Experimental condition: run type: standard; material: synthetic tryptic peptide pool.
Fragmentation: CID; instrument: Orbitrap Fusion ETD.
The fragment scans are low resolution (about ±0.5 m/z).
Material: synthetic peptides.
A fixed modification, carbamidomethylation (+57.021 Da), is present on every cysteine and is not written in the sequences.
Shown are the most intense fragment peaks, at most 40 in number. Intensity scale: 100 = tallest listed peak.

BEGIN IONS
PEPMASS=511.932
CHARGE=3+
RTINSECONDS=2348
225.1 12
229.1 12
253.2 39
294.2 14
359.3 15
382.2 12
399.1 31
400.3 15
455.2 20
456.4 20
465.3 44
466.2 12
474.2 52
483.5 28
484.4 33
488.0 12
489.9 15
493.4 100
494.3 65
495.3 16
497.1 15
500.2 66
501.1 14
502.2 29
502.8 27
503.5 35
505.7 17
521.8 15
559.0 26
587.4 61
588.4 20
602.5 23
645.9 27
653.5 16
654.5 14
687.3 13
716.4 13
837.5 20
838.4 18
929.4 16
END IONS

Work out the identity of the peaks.
y5^2 (294.2), y3 (359.3), b8-H2O^2 (465.3), y4 (474.2), y8^2 (493.4), b9-H2O^2 (521.8), y9^2 (559.0), y5 (587.4), y10^2 (602.5), y11^2 (645.9), b6-H2O (687.3), y6 (716.4), b8-H2O (929.4)

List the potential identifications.
ENSSMRLELDALR
Confidence: 99%
Also possible: none in contention

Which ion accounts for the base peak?
m/z 493.4: y8^2, the last 8 residues (RLELDALR), charge 2+.

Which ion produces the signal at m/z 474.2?
The ion observed at m/z 474.2 is y4. It represents the last 4 residues (DALR), charge 1+.

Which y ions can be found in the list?
y3, y4, y5, y6, y8, y9, y10 and y11.